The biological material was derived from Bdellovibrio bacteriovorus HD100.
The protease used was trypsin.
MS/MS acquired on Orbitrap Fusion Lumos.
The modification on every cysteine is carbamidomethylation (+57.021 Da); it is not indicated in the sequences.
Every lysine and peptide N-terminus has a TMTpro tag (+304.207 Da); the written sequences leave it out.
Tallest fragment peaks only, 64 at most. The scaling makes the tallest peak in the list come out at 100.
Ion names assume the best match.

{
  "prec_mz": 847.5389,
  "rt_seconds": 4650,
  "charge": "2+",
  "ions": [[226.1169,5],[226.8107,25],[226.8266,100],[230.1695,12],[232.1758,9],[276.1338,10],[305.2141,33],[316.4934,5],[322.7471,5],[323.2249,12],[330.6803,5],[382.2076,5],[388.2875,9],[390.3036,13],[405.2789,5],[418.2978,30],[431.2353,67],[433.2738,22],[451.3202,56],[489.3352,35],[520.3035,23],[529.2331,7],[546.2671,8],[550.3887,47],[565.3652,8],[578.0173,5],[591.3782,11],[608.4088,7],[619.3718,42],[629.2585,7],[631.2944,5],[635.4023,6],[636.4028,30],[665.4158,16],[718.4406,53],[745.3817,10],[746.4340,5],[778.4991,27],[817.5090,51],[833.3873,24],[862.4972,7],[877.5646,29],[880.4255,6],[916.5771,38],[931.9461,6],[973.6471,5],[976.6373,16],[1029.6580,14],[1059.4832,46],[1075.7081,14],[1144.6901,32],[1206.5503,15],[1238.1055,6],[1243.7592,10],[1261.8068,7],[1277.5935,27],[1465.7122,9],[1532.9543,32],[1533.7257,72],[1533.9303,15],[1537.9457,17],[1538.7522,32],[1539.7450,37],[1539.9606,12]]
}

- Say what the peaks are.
  451.3202 is y1 | 718.4406 is b4 | 817.5090 is b5 | 550.3887 is y2 | 619.3718 is b3 | 916.5771 is b6 | 305.2141 is tag ion | 1144.6901 is b8 | 877.5646 is y5 | 778.4991 is y4 | 520.3035 is b2 | 433.2738 is b1 | 976.6373 is y6 | 665.4158 is y3 | 1029.6580 is b7 | 1075.7081 is y7 | 591.3782 is a3 | 1243.7592 is b9 | 1261.8068 is y9 | 405.2789 is a1

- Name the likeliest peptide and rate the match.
  QSVVVVLDVK, probability 0.99
Probably co-isolated: LAFPEWTDQQR [z=2] - 431.2353 is y3 | 489.3352 is b2 | 546.2671 is y4 | 636.4028 is b3 | 833.3873 is y6 | 862.4972 is b5 | 1059.4832 is y8 | 1206.5503 is y9 | 1277.5935 is y10